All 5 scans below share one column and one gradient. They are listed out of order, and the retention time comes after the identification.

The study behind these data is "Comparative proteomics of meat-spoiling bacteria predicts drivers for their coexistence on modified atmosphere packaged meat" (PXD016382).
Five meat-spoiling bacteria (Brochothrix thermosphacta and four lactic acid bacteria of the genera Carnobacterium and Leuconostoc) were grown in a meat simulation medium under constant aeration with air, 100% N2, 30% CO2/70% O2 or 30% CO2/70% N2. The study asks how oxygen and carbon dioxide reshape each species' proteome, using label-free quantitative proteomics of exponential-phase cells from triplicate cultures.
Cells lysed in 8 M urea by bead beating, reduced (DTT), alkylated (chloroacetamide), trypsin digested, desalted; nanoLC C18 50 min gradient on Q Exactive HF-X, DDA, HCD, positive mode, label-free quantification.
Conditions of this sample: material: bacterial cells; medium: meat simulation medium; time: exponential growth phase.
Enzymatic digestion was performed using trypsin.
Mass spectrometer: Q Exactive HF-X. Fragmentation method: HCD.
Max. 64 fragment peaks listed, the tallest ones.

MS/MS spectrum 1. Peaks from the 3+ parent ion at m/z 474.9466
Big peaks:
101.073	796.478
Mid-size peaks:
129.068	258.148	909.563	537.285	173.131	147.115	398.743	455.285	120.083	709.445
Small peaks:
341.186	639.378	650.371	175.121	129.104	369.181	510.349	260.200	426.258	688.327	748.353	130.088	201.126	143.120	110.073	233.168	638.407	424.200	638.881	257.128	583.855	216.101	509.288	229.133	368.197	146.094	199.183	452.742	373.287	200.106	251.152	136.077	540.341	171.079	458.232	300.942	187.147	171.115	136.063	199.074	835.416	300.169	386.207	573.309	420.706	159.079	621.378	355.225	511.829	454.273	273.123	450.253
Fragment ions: a2 = 101.073, immonium H = 110.073, b2 = 129.068, y1-H2O = 129.104, y1-NH3 = 130.088, int(GL-CO) = 143.120, y1 = 147.115, int(SA) = 159.079, int(GL) = 171.115, int(IS-CO) = 173.131, y3++ = 187.147, int(AQ) = 200.106, int(IS) = 201.126, int(QS) = 216.101, a3 = 229.133, int(HI) = 251.152, b3 = 257.128, int(SGL) = 258.148, y2 = 260.200, int(QSG) = 273.123, y6++ = 355.225, y3 = 373.287, int(QSGL) = 386.207, y7++ = 398.743, int(SAQH) = 424.200, int(AQHI) = 450.253, y8++ = 455.285, y4 = 510.349, y9++ = 511.829, y10++ = 540.341, b12-H2O++ = 573.309, y11++ = 583.855, y5-NH3 = 621.378, y5 = 638.407, y12-H2O++ = 638.881, y12-NH3++ = 639.378, y6 = 709.445, y7 = 796.478, y8 = 909.563
Putative IDs:
- GAQSGLISAQHILK - 99%
RT (min): 43.2

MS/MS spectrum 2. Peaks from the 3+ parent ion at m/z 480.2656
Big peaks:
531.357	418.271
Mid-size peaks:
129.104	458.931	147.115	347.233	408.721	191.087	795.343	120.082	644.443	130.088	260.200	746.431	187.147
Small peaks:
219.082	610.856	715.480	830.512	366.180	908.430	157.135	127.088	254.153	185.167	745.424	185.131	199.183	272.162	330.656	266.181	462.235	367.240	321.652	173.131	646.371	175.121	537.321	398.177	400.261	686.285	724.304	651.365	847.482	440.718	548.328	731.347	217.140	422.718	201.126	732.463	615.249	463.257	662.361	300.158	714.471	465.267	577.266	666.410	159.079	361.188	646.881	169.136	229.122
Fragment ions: immonium F = 120.082, y1-H2O = 129.104, y1-NH3 = 130.088, y1 = 147.115, int(AI-CO) = 157.135, int(AS) = 159.079, int(AI) = 185.131, a2 = 191.087, y4-NH3++ = 201.126, b2 = 219.082, int(IAS-H2O) = 254.153, y2 = 260.200, y5++ = 266.181, int(IAS) = 272.162, int(DAI) = 300.158, y3 = 347.233, b7++ = 398.177, y4-H2O = 400.261, y4 = 418.271, precursor-CH4SO+++ = 458.931, y5 = 531.357, y10++ = 537.321, y11++ = 610.856, y6 = 644.443, y12++ = 646.371, y7 = 715.480, b6 = 724.304, b7-CH4SO = 731.347, b7 = 795.343, y8 = 830.512, b8 = 908.430
Putative IDs:
- M(+15.99)AFDKDAIIASLK - 99%
RT (min): 49.0

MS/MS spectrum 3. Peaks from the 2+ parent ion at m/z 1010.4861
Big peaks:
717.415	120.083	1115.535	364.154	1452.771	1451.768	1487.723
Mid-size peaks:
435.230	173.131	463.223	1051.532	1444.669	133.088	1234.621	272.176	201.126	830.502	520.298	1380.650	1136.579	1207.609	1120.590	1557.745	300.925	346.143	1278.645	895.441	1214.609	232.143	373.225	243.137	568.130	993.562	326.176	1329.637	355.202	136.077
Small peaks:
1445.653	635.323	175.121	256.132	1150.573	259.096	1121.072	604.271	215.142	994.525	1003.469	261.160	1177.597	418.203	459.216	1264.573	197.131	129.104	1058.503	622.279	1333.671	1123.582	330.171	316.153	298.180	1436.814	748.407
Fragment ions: immonium F = 120.083, immonium Y = 136.077, y1 = 175.121, y2 = 272.176, int(TDV) = 316.153, b3-H2O = 346.143, b3 = 364.154, y3 = 373.225, a4 = 435.230, b4 = 463.223, y4 = 520.298, y5 = 635.323, y6 = 748.407, y7 = 895.441, y9-CH4SO = 1051.532, y8 = 1058.503, y9 = 1115.535, y10 = 1214.609, y11 = 1329.637, y12 = 1444.669, y13 = 1557.745
Putative IDs:
- FTDVIDDVGYM(+15.99)IDFTPR - 99%
RT (min): 59.3

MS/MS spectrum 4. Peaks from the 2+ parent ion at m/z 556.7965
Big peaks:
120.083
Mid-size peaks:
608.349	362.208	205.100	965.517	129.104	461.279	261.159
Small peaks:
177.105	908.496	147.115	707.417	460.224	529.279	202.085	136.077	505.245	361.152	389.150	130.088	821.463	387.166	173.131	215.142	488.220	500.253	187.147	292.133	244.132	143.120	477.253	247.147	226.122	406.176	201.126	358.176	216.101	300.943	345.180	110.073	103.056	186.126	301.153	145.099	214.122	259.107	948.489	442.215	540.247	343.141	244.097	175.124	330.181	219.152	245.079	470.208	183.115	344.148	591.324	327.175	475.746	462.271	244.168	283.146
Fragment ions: immonium F = 120.083, y1-H2O = 129.104, y1-NH3 = 130.088, y1 = 147.115, int(VT-CO) = 173.131, a2 = 177.105, int(VT-H2O) = 183.115, int(NV-CO) = 186.126, int(VT) = 201.126, int(SN) = 202.085, b2 = 205.100, int(NV) = 214.122, int(TN) = 216.101, int(VF-CO) = 219.152, y2-NH3 = 244.132, int(VF) = 247.147, int(GSN) = 259.107, y2 = 261.159, int(SNV-H2O) = 283.146, b3 = 292.133, int(SNV) = 301.153, y3-NH3 = 345.180, int(GSNV) = 358.176, y3 = 362.208, b4-NH3 = 389.150, b4 = 406.176, y4 = 461.279, a5 = 477.253, b5-NH3 = 488.220, b5 = 505.245, y5-NH3 = 591.324, y5 = 608.349, y6 = 707.417, y7 = 821.463, y8 = 908.496, y9-NH3 = 948.489, y9 = 965.517
Putative IDs:
- FGSNVFVTNK - 99%
RT (min): 42.0

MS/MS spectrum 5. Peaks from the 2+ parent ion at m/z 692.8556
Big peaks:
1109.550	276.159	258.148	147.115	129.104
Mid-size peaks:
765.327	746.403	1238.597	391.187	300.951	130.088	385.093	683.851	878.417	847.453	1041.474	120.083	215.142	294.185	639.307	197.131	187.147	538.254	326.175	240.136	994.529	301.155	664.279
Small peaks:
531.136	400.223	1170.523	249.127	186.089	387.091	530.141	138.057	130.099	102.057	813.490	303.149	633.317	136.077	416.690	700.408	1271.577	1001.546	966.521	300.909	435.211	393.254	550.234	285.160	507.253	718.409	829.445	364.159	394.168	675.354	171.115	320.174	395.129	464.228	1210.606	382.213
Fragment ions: immonium E = 102.057, immonium F = 120.083, y1-H2O = 129.104, y1-NH3 = 130.088, immonium Y = 136.077, y1 = 147.115, int(NA) = 186.089, int(LT-CO) = 187.147, int(LT-H2O) = 197.131, int(LT) = 215.142, int(TF) = 249.127, y2-H2O = 258.148, y2 = 276.159, b2-NH3 = 303.149, b2 = 320.174, y3 = 391.187, int(NALT) = 400.223, y4 = 538.254, b5 = 633.317, y5 = 639.307, precursor-H2O++ = 683.851, a6 = 718.409, b6 = 746.403, b7-H2O = 829.445, b7 = 847.453, a8 = 966.521, b8 = 994.529, b9 = 1109.550, a10 = 1210.606, b10 = 1238.597
Putative IDs:
- YRQNALTFDEK - 99%
RT (min): 35.8